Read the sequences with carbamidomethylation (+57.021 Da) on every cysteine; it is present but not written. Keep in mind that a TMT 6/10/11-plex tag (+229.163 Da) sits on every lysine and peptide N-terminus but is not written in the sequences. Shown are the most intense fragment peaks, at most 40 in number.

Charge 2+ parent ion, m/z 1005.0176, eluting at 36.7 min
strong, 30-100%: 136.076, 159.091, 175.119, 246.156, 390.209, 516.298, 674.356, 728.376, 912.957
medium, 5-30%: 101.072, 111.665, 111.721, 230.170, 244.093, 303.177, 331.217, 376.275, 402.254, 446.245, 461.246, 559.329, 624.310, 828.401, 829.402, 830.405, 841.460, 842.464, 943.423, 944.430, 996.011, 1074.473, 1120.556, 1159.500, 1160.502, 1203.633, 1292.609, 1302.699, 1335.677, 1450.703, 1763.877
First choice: SEIDLSTVEVSSTADAR
Certainty: high
Formula: C80[13C]4H142N21[15N]O34
Calculated monoisotopic mass: 2008.0163 Da
Cleavages seen: 7 of 16
Protein: Sulfurtransferase TusA family protein (DQK91_16360, A0A6P1ZDI1)
Position in protein: 2-18
Observed mass: 2008.021 Da
Residues whose order the peaks leave open: S1-E2, L5-E9, S11-D15
Assigned peaks:
175.119	y1+ +R
246.156	y2+ +A
1335.677	y13+
1450.703	y14+ +D
446.245	b2+ +SE
559.329	b3+ +I
674.356	b4+ +D
1203.633	b9+
1302.699	b10+ +V
1763.877	b15+
996.011	p-H2O++
230.170	cleaved tag

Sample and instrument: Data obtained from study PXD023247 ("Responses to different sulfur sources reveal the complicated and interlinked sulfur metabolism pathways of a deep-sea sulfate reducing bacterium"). Organism: Oceanidesulfovibrio marinus. Conditions of this sample: run type: fraction series; strain: CS1; material: cells. The digestion used trypsin. Fragmentation by HCD; spectra measured on Q Exactive Plus.